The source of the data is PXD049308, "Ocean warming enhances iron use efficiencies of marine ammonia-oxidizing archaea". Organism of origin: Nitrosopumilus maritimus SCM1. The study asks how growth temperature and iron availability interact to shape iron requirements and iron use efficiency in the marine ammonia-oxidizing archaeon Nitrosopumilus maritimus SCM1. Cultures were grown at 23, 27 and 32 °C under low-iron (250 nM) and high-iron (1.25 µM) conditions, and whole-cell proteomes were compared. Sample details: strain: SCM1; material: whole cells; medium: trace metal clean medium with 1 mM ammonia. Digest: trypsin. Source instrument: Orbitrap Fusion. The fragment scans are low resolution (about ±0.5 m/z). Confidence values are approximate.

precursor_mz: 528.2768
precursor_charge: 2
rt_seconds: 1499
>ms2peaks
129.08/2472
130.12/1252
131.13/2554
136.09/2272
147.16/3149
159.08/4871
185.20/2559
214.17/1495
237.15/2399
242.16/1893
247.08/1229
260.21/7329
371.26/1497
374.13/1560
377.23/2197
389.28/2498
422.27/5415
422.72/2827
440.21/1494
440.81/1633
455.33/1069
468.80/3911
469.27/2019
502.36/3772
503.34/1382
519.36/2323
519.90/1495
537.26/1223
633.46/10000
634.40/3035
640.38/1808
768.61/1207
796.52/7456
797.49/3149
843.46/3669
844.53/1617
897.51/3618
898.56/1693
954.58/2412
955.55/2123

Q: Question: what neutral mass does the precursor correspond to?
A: The neutral mass is 1054.539 Da, from (m/z − 1.00728) × 2.

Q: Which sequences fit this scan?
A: TGTYMIELK
Reliability: near certain, 99%

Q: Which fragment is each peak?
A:
mz,ion
129.08,y1-H2O
131.13,a2
136.09,imm(Y)
147.16,y1
159.08,b2
242.16,b3-H2O
260.21,y2 or b3
371.26,y3-H2O
389.28,y3
502.36,y4
503.34,y4 isotope
519.36,parent-H2O(2+)
633.46,y5
634.40,y5 isotope
796.52,y6
797.49,y6 isotope
897.51,y7
898.56,y7 isotope
954.58,y8